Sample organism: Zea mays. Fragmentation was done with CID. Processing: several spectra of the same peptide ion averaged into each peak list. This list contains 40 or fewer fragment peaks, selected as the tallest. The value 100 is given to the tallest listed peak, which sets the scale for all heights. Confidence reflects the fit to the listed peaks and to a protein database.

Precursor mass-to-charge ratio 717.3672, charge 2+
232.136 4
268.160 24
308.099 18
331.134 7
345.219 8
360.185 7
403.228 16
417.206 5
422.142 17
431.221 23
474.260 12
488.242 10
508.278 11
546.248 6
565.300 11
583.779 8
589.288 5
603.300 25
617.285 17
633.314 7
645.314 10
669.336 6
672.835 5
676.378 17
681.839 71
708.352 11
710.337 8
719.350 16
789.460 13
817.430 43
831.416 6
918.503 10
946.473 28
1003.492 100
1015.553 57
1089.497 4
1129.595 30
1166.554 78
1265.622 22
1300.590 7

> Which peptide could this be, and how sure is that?
* APVYGETLEELGR [0.99]

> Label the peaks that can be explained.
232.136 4 y2
268.160 24 b3
308.099 18 ?
331.134 7 ?
345.219 8 y3
360.185 7 int(PVY)
403.228 16 a4
417.206 5 int(PVYG)
422.142 17 ?
431.221 23 b4
474.260 12 y4
488.242 10 b5
508.278 11 ?
546.248 6 int(PVYGE)
565.300 11 ?
583.779 8 y10 2+
589.288 5 a6
603.300 25 y5
617.285 17 b6
633.314 7 y11 2+
645.314 10 ?
669.336 6 ?
672.835 5 y12-H2O 2+
676.378 17 ?
681.839 71 y12 2+
708.352 11 precursor-H2O 2+
710.337 8 ?
719.350 16 ?
789.460 13 ?
817.430 43 y7
831.416 6 b8
918.503 10 ?
946.473 28 y8
1003.492 100 y9
1015.553 57 ?
1089.497 4 b10
1129.595 30 ?
1166.554 78 y10
1265.622 22 y11
1300.590 7 ?